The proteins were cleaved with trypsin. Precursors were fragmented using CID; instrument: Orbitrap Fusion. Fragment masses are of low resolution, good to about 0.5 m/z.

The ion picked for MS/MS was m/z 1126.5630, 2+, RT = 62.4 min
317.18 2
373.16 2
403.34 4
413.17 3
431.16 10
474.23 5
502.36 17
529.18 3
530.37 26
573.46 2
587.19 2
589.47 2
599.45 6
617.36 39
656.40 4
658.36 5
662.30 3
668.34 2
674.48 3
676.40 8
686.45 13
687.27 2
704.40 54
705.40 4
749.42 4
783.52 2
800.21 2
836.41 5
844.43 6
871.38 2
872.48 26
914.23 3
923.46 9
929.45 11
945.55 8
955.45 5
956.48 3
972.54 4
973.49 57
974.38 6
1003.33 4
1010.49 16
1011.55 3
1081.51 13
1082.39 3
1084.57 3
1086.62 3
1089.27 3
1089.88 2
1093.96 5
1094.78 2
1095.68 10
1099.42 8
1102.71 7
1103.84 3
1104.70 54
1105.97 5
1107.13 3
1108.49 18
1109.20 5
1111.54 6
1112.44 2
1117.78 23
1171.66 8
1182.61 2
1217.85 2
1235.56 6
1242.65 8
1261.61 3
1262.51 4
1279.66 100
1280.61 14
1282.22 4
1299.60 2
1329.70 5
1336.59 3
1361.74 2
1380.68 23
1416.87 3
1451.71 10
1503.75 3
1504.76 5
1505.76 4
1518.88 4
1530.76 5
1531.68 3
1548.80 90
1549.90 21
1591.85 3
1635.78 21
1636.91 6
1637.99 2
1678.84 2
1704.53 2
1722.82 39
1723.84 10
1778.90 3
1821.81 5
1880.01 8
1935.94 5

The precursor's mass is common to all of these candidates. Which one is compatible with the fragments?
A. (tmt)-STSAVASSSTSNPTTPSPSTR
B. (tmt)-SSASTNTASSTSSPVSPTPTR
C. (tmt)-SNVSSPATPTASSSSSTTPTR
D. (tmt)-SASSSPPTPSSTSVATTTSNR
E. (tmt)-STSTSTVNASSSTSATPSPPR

Option C.

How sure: very strong
Labelled peaks:
  1279.66 y13
  1548.80 y16
  973.49 b8
  704.40 b5
  1722.82 y18
  617.36 b4
  530.37 b3
  872.48 b7
  1380.68 y14
  1117.78 precursor-H2O++
  1549.90 y16 isotope
  1635.78 y17
  502.36 a3
  1010.49 y10
  1280.61 y13 isotope
  686.45 b5-H2O
  1081.51 y11
  1723.84 y18 isotope
  1451.71 y15
  431.16 b2
  923.46 y9
  1242.65 b11
  945.55 a8
  676.40 a5
  1171.66 b10
  1880.01 b18
  844.43 a7
  974.38 b8 isotope
  1636.91 y17 isotope
  599.45 b4-H2O
  474.23 y4
  1935.94 y20
  836.41 y8
  1821.81 y19
  955.45 b8-H2O
  1530.76 y16-H2O
  1329.70 b12
  749.42 y7
  1262.51 y13-NH3
  403.34 a2
  705.40 b5 isotope
  1778.90 b17
  1261.61 y13-H2O
  1082.39 y11 isotope
  662.30 y6
  413.17 b2-H2O
  1503.75 b14
  1416.87 b13
  1011.55 y10 isotope
  589.47 a4
  317.18 b1
  373.16 y3
  1182.61 y12
  783.52 b6-H2O